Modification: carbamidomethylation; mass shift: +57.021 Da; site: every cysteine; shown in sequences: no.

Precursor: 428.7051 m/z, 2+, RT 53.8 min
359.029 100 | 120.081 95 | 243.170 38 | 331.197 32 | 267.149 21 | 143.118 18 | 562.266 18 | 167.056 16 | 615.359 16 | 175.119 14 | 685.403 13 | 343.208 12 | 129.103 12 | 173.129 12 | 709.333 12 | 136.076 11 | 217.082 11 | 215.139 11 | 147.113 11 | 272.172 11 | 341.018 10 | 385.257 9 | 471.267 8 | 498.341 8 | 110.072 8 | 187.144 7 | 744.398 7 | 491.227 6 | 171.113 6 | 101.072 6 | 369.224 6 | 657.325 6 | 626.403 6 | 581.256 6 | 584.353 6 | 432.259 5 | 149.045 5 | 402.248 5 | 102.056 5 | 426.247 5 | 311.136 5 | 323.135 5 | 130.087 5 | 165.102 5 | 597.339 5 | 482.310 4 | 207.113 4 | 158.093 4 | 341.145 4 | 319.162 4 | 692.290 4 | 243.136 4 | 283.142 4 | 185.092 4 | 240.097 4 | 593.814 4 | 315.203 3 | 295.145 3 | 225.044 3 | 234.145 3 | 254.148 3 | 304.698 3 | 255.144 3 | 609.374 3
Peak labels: 147.113 y1 +K, 234.145 y2 +S, 331.197 y3 +P, 491.227 y4 +C, 562.266 y5 +A, 709.333 y6 +F, 295.145 b2 +FF, 129.103 y1-H2O, 130.087 y1-NH3, 692.290 b6-H2O, 267.149 a2, 120.081 immonium F
Likeliest peptide: FFACPSK (high)
Molecular formula: C40H57N9O10S
Error: +0.9 ppm
Share of listed intensity explained: 31%
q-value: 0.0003
Order not shown by the fragments: none

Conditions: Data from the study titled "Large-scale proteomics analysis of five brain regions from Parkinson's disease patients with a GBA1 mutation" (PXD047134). The sample is from Homo sapiens. Recorded for this sample: material: brain tissue; clinical group: idiopathic Parkinson's disease. Digest: trypsin. Instrument: Q Exactive HF (fragmentation by HCD).